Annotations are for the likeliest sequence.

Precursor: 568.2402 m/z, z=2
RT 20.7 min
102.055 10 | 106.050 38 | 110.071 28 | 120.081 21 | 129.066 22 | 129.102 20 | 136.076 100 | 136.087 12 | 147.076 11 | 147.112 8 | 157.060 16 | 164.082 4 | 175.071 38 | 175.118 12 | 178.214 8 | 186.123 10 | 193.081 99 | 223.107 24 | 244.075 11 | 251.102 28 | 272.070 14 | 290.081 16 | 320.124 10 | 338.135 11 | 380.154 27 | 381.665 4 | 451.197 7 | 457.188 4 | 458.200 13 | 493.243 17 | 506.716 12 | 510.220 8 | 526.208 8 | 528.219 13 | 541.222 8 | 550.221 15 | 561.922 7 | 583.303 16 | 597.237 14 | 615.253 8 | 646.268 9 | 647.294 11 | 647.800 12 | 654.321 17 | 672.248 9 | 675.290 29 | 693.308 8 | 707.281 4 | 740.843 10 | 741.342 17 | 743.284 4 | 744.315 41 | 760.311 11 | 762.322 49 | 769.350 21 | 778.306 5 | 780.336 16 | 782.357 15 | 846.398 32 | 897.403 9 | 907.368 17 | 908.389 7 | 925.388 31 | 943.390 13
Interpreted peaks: 106.050 y1 +S, 193.081 y2 +S, 846.398 y8, 290.081 b2 +EC(cam), 693.308 b6, 780.336 b7 +S, 943.390 b8 +Y, 175.071 y2-H2O, 338.135 y3-H2O, 272.070 b2-H2O, 457.188 b4-H2O, 528.219 b5-H2O, 675.290 b6-H2O, 762.322 b7-H2O, 381.665 b7-H2O 2+, 925.388 b8-H2O, 506.716 b9-H2O 2+, 102.055 a1, 186.123 internal-GK, 223.107 internal-SY-CO, 251.102 internal-SY, 120.081 immonium F, 136.076 immonium Y
Interpretation: EC(cam)GKAFSYSS
Posterior probability: 0.95
Elemental formula: C48H70N12O18S
Calculated monoisotopic mass: 1134.4652 Da
Backbone bonds with an ion: 5 of 9
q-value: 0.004
Neutral mass: 1134.466 Da
Order not shown by the fragments: E1-C2, G3-F6

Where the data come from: Experimental condition: run type: standard; material: synthetic tryptic peptide pool. The instrument was Orbitrap Fusion ETD, and the fragmentation method was HCD. The peptides are synthetic standards.